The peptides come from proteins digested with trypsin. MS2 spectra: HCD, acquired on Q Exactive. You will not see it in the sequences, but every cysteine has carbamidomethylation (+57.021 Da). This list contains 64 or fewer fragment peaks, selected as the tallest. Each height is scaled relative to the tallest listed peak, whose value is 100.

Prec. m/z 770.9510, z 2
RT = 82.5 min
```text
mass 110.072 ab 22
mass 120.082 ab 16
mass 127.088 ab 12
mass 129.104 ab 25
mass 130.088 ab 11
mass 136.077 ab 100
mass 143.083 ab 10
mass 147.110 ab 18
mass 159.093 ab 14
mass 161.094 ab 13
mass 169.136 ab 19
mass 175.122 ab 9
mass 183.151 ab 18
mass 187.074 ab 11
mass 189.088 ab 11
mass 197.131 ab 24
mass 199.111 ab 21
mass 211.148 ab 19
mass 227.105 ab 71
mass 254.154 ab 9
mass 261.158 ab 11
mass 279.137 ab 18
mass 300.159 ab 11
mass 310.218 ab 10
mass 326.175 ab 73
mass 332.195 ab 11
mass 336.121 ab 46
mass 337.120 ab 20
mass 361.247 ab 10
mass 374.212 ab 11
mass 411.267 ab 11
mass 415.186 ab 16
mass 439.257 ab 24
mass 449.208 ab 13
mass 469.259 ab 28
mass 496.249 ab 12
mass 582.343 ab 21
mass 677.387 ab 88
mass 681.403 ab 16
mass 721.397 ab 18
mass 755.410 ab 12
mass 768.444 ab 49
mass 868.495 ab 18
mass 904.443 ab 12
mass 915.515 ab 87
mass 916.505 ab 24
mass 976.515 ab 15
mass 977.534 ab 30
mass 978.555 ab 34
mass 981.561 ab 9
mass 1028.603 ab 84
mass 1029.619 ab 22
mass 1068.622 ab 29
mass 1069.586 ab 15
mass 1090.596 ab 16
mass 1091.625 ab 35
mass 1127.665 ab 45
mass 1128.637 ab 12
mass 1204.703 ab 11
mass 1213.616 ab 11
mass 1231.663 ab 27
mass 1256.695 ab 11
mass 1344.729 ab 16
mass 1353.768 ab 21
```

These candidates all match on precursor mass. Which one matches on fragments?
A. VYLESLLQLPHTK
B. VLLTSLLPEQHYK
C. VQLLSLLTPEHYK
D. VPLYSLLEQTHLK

VPLYSLLEQTHLK, labeled D. Matched b and y ions stand at 2 for A, 2 for B, 2 for C and 11 for D.

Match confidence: 99%
Matched peaks: 147.110: y1; 755.410: y6; 868.495: y7; 981.561: y8; 1068.622: y9; 1231.663: y10; 1344.729: y11; 721.397: y12²⁺; 197.131: b2; 310.218: b3; 915.515: b8; 130.088: y1-NH3; 169.136: a2; 110.072: immonium H; 136.077: immonium Y